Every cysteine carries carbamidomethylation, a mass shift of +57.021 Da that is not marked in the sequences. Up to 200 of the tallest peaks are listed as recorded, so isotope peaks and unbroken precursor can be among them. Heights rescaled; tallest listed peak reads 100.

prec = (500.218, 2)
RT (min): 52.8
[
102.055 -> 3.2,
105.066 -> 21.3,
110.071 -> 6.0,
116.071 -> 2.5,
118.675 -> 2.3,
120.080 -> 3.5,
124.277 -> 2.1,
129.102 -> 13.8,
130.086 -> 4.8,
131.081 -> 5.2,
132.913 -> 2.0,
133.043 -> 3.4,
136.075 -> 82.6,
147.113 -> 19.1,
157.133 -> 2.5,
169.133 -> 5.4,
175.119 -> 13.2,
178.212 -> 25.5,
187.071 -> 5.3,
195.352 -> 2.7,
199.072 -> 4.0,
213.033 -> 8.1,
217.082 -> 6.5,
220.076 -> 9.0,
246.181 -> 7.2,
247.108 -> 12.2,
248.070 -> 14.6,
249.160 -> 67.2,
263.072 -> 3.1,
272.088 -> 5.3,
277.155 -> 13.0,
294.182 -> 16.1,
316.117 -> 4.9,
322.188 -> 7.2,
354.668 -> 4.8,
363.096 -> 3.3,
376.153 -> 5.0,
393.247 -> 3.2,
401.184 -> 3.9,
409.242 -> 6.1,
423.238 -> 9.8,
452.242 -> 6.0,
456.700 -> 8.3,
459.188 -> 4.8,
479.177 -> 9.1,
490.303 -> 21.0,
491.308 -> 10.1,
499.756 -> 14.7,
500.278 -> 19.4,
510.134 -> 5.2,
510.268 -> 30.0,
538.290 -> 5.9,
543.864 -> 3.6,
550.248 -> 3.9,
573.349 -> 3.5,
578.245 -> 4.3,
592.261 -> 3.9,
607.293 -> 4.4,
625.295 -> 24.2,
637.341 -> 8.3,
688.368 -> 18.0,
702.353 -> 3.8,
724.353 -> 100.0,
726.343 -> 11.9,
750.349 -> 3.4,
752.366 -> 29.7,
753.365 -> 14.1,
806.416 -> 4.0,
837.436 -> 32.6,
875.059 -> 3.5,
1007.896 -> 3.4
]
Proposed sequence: SCDM(+15.99)PVFK
Match probability: 0.99
Lower-ranked matches: none in contention
Modified residues: oxidation on M4; Chemical formula: C42H66N10O14S2; Calculated mass: 998.4201 Da; Explained intensity: 26%; Backbone bonds with an ion: 7 of 7; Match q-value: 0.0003; Order taken from the database: none
Ions assigned:
- F immonium, 120.080
- y1-H2O, 129.102
- y1-NH3, 130.086
- C(cam) immonium, 133.043
- y1, 147.113
- a2, 220.076
- b2, 248.070
- y2-NH3, 277.155
- y2, 294.182
- b3, 363.096
- y3, 393.247
- y7 2+, 456.700
- y4, 490.303
- y4 iso1, 491.308
- b4, 510.134
- y5, 637.341
- y6-CH4SO, 688.368
- y6, 752.366
- y6 iso1, 753.365
Likely interfering peptide: YLGEEYVK, charge 2, m/z 500.75; its peaks: y2 246.181, y3 409.242, y4 538.290, b5 592.261, y6 724.353, y7 837.436

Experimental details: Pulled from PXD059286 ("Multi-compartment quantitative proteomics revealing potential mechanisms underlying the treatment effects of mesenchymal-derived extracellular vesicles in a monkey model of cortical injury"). The material is from Macaca mulatta. Recorded for this sample: material: depleted plasma; health: cortical injury of primary motor cortex; time: 14 days after injury (before second infusion). Proteins were digested with trypsin. Instrument: Orbitrap Fusion Lumos; fragmentation: HCD.